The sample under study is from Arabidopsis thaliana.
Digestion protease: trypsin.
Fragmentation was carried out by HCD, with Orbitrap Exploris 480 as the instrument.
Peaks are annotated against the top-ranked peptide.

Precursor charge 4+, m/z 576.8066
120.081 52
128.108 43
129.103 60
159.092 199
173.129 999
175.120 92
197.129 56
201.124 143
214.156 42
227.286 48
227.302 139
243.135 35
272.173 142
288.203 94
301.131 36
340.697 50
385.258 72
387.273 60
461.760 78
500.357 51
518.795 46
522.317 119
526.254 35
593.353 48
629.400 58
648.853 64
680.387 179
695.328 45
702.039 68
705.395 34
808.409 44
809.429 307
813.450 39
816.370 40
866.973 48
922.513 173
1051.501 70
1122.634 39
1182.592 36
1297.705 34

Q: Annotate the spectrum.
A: 175.120 y1 +R; 272.173 y2 +P; 385.258 y3 +L; 522.317 y4 +H; 593.353 y5 +A; 680.387 y6 +S; 340.697 y6^2+; 809.429 y7 +E; 922.513 y8 +L; 461.760 y8^2+; 1122.634 y10 +SL; 648.853 y12^2+ +SS; 705.395 y13^2+ +I; 866.973 y16^2+ +HSV; 702.039 y19^3+ +WNA; 201.124 b2 +SI; 1182.592 b11; 173.129 a2; 243.135 int LE; 301.131 int WN; 159.092 imm(W)

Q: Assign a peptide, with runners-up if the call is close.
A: SIWNAHSVISSSLLESAHLPR
How sure: firm, 99%
Could also be: nothing close

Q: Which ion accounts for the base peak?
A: You are looking at a2 at m/z 173.129, which corresponds to the first 2 residues (SI), charge 1+, minus CO.

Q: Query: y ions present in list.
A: y1, y2, y3, y4, y5, y6, y7, y8, y10, y12, y13, y16 and y19.

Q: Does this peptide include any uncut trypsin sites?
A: Missed sites: 0.

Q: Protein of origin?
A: DNA-directed RNA polymerase II protein (AXX17_At4g09630, A0A178UT43), residues 414 to 434; it is shared, with other genes numbering 2.